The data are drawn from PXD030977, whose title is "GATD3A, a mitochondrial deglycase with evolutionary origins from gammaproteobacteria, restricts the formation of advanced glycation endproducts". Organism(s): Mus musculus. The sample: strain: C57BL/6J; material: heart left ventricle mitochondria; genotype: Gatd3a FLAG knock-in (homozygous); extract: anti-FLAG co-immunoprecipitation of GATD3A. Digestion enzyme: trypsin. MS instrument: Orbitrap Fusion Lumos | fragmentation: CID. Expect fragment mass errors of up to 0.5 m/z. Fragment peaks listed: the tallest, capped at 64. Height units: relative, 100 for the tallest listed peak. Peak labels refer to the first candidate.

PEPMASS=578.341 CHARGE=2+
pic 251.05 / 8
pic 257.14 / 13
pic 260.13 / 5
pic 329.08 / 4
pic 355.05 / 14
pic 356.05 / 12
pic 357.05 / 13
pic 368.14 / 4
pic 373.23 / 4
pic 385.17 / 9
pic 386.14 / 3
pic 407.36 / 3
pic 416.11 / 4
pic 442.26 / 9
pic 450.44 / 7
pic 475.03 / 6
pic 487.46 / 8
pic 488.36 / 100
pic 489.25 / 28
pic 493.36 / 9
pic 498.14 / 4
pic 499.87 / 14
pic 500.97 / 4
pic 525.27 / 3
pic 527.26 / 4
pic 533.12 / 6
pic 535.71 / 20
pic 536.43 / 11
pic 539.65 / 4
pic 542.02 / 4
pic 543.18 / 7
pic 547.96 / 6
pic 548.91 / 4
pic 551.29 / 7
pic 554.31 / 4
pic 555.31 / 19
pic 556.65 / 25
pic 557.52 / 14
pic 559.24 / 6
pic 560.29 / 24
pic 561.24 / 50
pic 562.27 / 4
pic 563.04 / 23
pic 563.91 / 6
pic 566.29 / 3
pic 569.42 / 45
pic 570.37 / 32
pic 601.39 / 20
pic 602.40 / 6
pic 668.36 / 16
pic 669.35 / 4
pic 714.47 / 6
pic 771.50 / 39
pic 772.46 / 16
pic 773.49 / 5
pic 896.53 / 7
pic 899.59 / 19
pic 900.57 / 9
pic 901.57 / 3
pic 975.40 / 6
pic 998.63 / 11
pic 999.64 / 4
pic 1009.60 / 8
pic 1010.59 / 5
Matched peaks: 260.13 -> y2 +LK, 373.23 -> y3 +I, 488.36 -> y4 +D, 601.39 -> y5 +I, 714.47 -> y6 +I, 771.50 -> y7 +G, 899.59 -> y8 +Q, 450.44 -> y8^2+, 998.63 -> y9 +V, 499.87 -> y9^2+, 257.14 -> b2 +(+43.01)-NV, 385.17 -> b3 +Q, 442.26 -> b4 +G, 555.31 -> b5 +I, 668.36 -> b6 +I, 896.53 -> b8 +DI, 1009.60 -> b9 +L, 368.14 -> b3-NH3, 527.26 -> a5, 569.42 -> prec-H2O^2+, 489.25 -> y4 iso1, 602.40 -> y5 iso1, 669.35 -> b6 iso1, 772.46 -> y7 iso1, 900.57 -> y8 iso1, 999.64 -> y9 iso1, 1010.59 -> b9 iso1
Possible peptides:
1. (+43.01)-NVQGIIDILK, probability 90%
Monoisotopic mass: 1154.6659 Da
Explained intensity: 54%
Protein match: Leucine-rich PPR motif-containing protein, mitochondrial (Lrpprc, Q6PB66)
Species: Mus musculus
Neutral mass: 1154.667 Da
Stretches of unproven order: none